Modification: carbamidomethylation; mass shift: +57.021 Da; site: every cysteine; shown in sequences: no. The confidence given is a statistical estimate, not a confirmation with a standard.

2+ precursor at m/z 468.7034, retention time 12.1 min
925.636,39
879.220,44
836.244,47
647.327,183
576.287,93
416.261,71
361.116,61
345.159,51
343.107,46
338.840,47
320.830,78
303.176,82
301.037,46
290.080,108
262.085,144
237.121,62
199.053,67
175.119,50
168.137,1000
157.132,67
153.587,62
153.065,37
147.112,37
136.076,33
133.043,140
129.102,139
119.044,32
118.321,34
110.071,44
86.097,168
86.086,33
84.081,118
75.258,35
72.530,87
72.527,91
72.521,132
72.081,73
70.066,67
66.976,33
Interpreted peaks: 175.119 [y1] | 303.176 [y3] | 416.261 [y4] | 576.287 [y5] | 647.327 [y6] | 290.080 [b2] | 361.116 [b3] | 343.107 [b3-H2O] | 133.043 [a1] | 262.085 [a2] | 345.159 [internal-ACL] | 86.097 [Imm-L/I]
Best hit: CEACLAGR (prob. 99%)
Elemental formula: C35H61N13O13S2
Monoisotopic mass: 935.3953 Da
Share of listed intensity explained: 32%
Bonds covered: 5 of 7
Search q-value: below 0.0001
Protein match: Putative NAD-dependent alcohol dehydrogenase (NITMOv2_1733, A0A0K2GB28)
Organism: Nitrospira moscoviensis
Precursor neutral mass: 935.392 Da
Order not fixed by the main ion series: C1-E2, A6-G7

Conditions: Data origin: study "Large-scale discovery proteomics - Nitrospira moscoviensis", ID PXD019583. Organism: Nitrospira moscoviensis. The sample: run type: fraction series; strain: M-1; genome: NZ_CP011801.1; material: cells; medium: NOB mineral salts medium with nitrite; setting: membrane bioreactor, steady state; extract: soluble protein fraction, high pH reversed-phase fractionated; fraction: high pH fraction 8. Proteins were cut into peptides with trypsin. Instrument: Q Exactive.